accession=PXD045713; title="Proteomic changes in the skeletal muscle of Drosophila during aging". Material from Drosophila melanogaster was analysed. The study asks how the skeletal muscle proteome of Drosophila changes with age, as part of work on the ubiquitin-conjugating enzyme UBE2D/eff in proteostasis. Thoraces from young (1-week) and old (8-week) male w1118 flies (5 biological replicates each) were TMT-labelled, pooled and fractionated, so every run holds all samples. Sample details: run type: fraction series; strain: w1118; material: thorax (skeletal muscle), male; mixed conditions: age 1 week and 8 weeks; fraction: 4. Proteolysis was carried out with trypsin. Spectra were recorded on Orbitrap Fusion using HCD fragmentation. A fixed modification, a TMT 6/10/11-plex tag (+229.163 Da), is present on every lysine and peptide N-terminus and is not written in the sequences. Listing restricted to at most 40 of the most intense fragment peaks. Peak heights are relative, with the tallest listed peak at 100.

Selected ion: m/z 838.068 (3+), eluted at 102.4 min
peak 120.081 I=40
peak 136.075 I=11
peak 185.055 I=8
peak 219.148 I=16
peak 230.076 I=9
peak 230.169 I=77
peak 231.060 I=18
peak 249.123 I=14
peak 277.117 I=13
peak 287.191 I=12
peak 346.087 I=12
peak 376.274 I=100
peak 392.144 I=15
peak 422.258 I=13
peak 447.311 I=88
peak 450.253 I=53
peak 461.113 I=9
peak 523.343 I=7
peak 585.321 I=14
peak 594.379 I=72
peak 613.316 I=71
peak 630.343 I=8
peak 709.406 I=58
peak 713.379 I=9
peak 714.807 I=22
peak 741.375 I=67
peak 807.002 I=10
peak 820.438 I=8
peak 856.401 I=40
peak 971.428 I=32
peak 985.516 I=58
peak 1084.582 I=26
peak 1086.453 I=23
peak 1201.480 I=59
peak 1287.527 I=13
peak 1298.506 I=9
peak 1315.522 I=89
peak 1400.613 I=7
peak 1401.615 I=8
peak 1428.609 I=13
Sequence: GYYQDDDDNIVFEDFAK (0.99)
PTMs: only the fixed ones | Monoisotopic mass: 2511.1847 Da | Bond coverage: 15 of 16 | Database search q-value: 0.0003 | Source protein: Phosrestin-1 (Arr2, P19107) | Location: 375-391 | Measured neutral mass: 2511.182 Da | Order not fixed by the main ion series: F12-E13
Fragment assignments: 120.081 (imm F), 136.075 (imm Y), 230.076 (internal DN), 230.169 (whole tag), 231.060 (internal DD), 249.123 (internal FE-CO), 277.117 (internal FE), 287.191 (b1), 346.087 (internal DDD), 376.274 (y1), 392.144 (internal FED), 422.258 (a2), 447.311 (y2), 450.253 (b2), 461.113 (internal DDDD), 585.321 (a3), 594.379 (y3), 613.316 (b3), 709.406 (y4), 713.379 (a4), 741.375 (b4), 820.438 (y5-H2O), 856.401 (b5), 971.428 (b6), 985.516 (y6), 1084.582 (y7), 1086.453 (b7), 1201.480 (b8), 1287.527 (a9), 1298.506 (b9-NH3), 1315.522 (b9), 1400.613 (a10), 1401.615 (a10 iso1), 1428.609 (b10)